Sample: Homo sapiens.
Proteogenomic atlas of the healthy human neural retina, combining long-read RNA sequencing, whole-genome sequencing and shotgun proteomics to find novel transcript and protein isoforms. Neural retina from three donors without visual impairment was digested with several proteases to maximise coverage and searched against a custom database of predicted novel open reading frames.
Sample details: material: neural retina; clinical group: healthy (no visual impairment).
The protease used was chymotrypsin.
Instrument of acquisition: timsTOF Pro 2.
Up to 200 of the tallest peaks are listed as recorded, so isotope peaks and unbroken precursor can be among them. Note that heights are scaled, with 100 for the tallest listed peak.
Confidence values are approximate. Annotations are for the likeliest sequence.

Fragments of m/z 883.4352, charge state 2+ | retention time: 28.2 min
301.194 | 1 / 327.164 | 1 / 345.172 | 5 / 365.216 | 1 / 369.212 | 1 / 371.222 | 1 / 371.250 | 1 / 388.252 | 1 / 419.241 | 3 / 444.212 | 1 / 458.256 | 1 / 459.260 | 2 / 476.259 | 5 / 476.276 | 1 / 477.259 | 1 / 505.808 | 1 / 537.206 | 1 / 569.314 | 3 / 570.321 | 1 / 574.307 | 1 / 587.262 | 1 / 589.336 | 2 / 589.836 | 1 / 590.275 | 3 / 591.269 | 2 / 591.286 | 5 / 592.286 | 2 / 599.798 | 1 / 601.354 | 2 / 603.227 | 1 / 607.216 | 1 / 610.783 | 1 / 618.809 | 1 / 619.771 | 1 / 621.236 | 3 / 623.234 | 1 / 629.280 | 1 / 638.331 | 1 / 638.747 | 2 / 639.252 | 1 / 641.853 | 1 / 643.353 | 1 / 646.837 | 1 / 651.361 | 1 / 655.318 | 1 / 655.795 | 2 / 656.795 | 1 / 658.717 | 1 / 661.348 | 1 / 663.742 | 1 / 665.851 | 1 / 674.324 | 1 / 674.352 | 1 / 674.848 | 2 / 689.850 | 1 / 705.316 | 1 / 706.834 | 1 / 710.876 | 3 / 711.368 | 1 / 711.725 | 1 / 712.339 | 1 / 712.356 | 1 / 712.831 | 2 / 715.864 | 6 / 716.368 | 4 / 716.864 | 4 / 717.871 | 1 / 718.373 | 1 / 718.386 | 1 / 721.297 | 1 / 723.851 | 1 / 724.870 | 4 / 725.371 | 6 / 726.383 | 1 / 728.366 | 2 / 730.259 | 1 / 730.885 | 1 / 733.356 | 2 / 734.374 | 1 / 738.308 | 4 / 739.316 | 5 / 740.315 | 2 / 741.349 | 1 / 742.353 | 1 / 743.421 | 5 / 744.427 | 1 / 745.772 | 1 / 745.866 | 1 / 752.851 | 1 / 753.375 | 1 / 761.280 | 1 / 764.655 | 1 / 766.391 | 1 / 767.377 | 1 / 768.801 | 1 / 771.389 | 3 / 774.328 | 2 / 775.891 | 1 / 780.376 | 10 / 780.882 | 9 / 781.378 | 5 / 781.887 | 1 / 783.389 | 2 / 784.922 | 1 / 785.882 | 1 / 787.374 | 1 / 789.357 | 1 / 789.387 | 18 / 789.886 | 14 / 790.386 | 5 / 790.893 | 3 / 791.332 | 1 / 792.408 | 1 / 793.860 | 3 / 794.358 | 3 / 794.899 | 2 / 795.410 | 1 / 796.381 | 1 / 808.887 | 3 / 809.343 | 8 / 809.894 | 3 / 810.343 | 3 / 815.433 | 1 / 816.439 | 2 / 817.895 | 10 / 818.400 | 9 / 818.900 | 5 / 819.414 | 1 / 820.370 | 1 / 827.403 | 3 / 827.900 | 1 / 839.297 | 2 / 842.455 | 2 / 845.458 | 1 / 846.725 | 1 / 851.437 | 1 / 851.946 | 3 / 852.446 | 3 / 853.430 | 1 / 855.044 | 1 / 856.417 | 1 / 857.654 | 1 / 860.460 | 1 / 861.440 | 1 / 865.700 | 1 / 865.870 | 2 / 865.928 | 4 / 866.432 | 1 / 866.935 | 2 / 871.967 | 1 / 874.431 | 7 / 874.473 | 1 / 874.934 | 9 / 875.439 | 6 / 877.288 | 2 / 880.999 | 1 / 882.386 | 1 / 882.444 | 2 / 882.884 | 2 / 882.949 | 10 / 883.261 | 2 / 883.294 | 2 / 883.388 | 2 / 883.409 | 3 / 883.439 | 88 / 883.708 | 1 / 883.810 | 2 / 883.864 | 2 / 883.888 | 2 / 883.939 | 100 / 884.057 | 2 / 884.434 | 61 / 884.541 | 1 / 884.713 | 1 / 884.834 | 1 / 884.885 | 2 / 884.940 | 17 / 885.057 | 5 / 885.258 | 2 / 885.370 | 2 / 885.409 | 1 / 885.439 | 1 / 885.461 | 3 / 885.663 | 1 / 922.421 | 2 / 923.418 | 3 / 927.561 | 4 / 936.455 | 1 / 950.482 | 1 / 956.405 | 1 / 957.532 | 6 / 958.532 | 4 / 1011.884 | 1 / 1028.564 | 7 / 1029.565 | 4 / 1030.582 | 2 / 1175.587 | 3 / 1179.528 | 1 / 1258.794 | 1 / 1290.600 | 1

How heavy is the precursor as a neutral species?
1764.856 Da. Working: subtract the proton mass 1.00728 from the m/z, then multiply by 2.

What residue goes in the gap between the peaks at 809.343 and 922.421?
Here the gap is 113.078, a match for leucine or isoleucine (L/I) with its residue mass of 113.084.

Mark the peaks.
internal RTI	371.250
b10-H2O++	505.808
b6-H2O	569.314
b6-H2O M+1	570.321
y11++	590.275
y6	591.269
b13-NH3++	665.851
b13++	674.352
b14-H2O++	715.864
b14-H2O++ M+1	716.368
b14-H2O++ M+2	716.864
b14++	724.870
b7-H2O	725.371
b7-NH3	726.383
y7	738.308
b7	743.421
b7 M+1	744.427
b15-H2O++	780.376
b15-H2O++ M+1	780.882
b15-H2O++ M+2	781.378
b15-H2O++ M+3	781.887
b15++	789.387
b15++ M+1	789.886
b15++ M+2	790.386
b15++ M+3	790.893
y8-H2O	791.332
b16-H2O++	808.887
y8	809.343
y8 M+1	810.343
b16++	817.895
b16++ M+1	818.400
b16++ M+2	818.900
b16++ M+3	819.414
b8-NH3	827.403
precursor-CH4SO++	851.437
precursor-CH4SO++ M+1	851.946
precursor-CH4SO++ M+2	852.446
precursor-H2O++	874.431
precursor-NH3++	874.934
precursor-NH3++ M+1	875.439
precursor++	883.439
y9	922.421
b9	957.532
b9 M+1	958.532
b10	1028.564
b10 M+1	1029.565
b10 M+2	1030.582
b11	1175.587
b12	1290.600

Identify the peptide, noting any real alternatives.
LGESTVRTIAM(ox)DGTEGL
Assignment confidence: high
Other possibilities: none in contention

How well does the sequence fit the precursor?
Against the calculated m/z of 883.4355, the error is -0.3 ppm.

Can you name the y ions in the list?
y6, y7, y8, y9 and y11.

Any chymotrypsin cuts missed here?
The number of missed sites is 1: after L1.